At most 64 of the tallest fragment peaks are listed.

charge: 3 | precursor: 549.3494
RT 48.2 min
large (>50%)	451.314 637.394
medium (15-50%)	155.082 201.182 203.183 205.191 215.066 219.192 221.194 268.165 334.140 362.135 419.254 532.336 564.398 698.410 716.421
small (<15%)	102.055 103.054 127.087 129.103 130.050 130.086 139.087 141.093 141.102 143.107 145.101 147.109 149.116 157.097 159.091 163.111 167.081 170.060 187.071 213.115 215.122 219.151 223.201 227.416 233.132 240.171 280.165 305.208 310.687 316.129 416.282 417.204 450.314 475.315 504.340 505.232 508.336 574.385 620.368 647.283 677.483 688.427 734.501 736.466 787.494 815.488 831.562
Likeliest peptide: [iTRAQ8plex]-NLPSVPGLLK[iTRAQ8plex]
Assignment confidence: 99%
Mods: an iTRAQ 8-plex tag on the N-terminus and an iTRAQ 8-plex tag on K10; Formula: C62[13C]14H132N18[15N]2O19; Precursor mass error: -7.5 ppm; Bonds covered: 8 of 9; Protein: Amine oxidase (MAOA, A0A452EMC8)
Assigned peaks:
268.165	internal PGL
305.208	cleaved tag
416.282	y5(2+)
419.254	b1
451.314	y1
504.340	a2
532.336	b2
564.398	y2
677.483	y3
688.427	a4
698.410	b4-H2O
716.421	b4
734.501	y4
787.494	a5
815.488	b5
831.562	y5

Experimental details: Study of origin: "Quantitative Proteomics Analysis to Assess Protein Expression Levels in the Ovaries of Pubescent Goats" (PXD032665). Organism(s): Capra hircus. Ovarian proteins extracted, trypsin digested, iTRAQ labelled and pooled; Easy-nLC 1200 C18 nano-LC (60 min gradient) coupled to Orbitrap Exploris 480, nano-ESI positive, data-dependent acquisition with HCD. The sample: strain: Anhui white goat; material: ovary; itraq mix: prepubertal and pubertal ovaries. Proteolysis: trypsin.